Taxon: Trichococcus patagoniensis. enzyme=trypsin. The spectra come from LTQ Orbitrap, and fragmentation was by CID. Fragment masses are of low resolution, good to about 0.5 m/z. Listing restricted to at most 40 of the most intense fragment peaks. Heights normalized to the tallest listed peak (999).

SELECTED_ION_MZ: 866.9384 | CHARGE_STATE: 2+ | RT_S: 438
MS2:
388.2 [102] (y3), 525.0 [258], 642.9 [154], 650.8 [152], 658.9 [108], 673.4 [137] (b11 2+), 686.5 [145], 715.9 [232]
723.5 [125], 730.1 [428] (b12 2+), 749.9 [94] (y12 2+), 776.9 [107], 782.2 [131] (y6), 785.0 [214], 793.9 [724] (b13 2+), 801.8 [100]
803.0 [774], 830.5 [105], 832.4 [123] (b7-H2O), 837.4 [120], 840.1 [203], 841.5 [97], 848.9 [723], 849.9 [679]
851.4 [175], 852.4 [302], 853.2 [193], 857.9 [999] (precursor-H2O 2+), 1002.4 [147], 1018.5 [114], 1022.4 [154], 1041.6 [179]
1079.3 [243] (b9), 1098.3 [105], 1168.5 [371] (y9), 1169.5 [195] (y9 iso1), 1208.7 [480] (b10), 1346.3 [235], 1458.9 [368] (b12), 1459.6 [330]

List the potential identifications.
YASKDRETQEHLQK
Posterior probability: 0.99

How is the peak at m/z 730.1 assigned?
The ion b12 2+ accounts for m/z 730.1: the first 12 residues (YASKDRETQEHL), charge 2+.

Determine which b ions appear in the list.
b9, b10, b11, b12 and b13.

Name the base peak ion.
m/z 857.9 is precursor-H2O 2+: the whole peptide after loss of water.

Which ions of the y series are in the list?
y3, y6, y9 and y12.